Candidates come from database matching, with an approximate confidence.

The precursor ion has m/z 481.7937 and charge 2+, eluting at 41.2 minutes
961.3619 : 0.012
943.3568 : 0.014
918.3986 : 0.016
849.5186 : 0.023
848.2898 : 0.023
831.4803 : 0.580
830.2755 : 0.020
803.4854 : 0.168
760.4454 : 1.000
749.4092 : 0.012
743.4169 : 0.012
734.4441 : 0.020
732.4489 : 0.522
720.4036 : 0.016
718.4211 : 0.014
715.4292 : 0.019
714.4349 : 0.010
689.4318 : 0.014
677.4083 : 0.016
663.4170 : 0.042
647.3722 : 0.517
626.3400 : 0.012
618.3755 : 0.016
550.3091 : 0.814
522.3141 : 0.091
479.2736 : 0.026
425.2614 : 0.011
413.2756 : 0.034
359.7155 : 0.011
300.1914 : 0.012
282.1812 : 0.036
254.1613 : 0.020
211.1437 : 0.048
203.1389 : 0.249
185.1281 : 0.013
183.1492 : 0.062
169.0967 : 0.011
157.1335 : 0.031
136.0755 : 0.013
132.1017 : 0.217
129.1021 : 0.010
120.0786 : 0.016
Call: RPGPAAPIAL
How sure: confident, 98%
Mods: none | Mass error: +2.0 ppm | Intensity explained: 81% | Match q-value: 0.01 | Source protein: Natural cytotoxicity triggering receptor 2 (NCR2, O95944) | Protein positions: 184-193 | Residues the ladder does not order: R1-P2, G3-A5, P7-I8
Labelled peaks: 132.1017 (y1 +L), 203.1389 (y2 +A), 413.2756 (y4 +PI), 254.1613 (b2 +RP), 479.2736 (b5 +GPA), 550.3091 (b6 +A), 760.4454 (b8 +PI), 831.4803 (b9 +A), 185.1281 (y2-H2O), 743.4169 (b8-NH3), 522.3141 (a6), 732.4489 (a8), 803.4854 (a9), 169.0967 (int PA), 183.1492 (int PI-CO), 211.1437 (int PI), 282.1812 (int API)

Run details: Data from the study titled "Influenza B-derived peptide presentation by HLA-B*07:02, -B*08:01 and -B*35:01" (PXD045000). Source species: Homo sapiens. The sample: strain: C1R.B*07:02; material: B-lymphoblastoid cells; genotype: transfected with HLA-B*07:02; treatment: uninfected; extract: HLA class I peptides immunopurified with W6/32 antibody; fraction: pool 7. Undigested sample; no protease applied. Acquisition instrument: Q Exactive.